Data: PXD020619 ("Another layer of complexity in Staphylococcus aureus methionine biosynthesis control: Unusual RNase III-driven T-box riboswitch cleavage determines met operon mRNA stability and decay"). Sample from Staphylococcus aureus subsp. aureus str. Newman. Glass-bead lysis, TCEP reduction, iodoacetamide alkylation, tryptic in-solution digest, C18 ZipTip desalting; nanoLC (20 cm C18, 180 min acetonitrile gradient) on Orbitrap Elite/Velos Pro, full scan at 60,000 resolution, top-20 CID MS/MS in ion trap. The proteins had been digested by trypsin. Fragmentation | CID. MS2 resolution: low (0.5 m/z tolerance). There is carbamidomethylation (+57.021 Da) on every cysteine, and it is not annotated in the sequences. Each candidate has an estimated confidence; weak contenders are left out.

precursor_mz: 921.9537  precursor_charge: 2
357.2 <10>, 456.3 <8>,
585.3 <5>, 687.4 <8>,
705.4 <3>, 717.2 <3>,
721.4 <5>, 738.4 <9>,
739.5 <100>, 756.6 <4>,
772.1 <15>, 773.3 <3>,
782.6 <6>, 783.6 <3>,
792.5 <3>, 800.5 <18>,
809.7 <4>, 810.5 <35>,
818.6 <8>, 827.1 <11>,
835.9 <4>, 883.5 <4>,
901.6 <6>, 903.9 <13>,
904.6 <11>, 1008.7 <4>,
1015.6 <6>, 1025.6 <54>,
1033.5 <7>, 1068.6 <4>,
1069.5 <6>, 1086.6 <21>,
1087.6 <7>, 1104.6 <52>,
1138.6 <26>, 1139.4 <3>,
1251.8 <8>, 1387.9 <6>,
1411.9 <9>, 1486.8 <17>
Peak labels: 357.2 [y3], 456.3 [y4], 585.3 [y5], 687.4 [b7-H2O], 705.4 [b7], 721.4 [y7-H2O], 739.5 [y7], 800.5 [b8-H2O], 810.5 [y8], 818.6 [b8], 827.1 [y16-H2O++], 835.9 [y16++], 901.6 [b9-H2O], 1015.6 [b10-H2O], 1025.6 [y10], 1033.5 [b10], 1086.6 [b11-H2O], 1104.6 [b11], 1138.6 [y11], 1251.8 [y12], 1387.9 [b14], 1411.9 [y13], 1486.8 [b15]
Potential peptides:
* TASATCLLTNAPGEVSDK(+8), almost certain
Calculated monoisotopic mass: 1841.8920 Da
Bond coverage: 10 of 17
Protein: Aspartate--tRNA ligase (aspS, A6QHH2)
Position in protein: 560-577
Species: Staphylococcus aureus